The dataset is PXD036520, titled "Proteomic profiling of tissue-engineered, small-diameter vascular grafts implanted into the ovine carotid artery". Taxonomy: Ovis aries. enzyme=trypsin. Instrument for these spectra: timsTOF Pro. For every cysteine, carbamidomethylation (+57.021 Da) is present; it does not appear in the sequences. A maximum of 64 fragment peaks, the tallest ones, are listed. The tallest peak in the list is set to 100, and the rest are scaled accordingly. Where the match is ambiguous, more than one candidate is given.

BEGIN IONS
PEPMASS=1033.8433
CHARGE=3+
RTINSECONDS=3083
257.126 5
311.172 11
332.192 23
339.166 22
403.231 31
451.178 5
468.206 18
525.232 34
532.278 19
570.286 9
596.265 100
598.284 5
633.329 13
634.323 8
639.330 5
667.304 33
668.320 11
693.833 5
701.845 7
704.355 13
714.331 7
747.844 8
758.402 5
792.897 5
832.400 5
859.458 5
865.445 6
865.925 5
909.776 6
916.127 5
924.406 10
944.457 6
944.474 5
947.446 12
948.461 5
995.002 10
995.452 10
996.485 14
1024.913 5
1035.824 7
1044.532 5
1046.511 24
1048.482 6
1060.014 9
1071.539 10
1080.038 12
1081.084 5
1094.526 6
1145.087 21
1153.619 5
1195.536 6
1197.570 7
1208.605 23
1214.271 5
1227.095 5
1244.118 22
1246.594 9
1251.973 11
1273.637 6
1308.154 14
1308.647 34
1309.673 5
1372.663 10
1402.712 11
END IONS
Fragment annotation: 332.192 y3, 403.231 y4, 532.278 y5, 633.329 y6, 704.355 y7, 832.400 y8, 947.446 y9, 1046.511 y10, 1273.637 y12, 865.445 y17++, 944.474 y19++, 995.002 y20++, 1044.532 y21++, 1080.038 y22++, 1208.605 y24++, 1244.118 y25++, 1308.154 y27++, 1372.663 y28++, 257.126 b2, 1071.539 y22-NH3++, 339.166 b3-NH3, 468.206 b4-NH3, 525.232 b5-NH3, 596.265 b6-NH3, 667.304 b7-NH3, 924.406 b9-NH3, 995.452 b10-NH3, 1094.526 b11-NH3, 1195.536 b12-NH3, 1308.647 y27++ isotope
Putative peptide: QQVEGAAQEAVTSAGTAVQQVVDQATEAGQK [0.99]
Molecular formula: C127H211N39O51
Share of listed intensity explained: 69%
Bond coverage: 19 of 30
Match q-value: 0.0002
Species: Ovis aries
Precursor neutral mass: 3098.508 Da
Order taken from the database: G5-A6, Q8-E9, S13-A14, G15-Q19, Q20-V21, G29-K31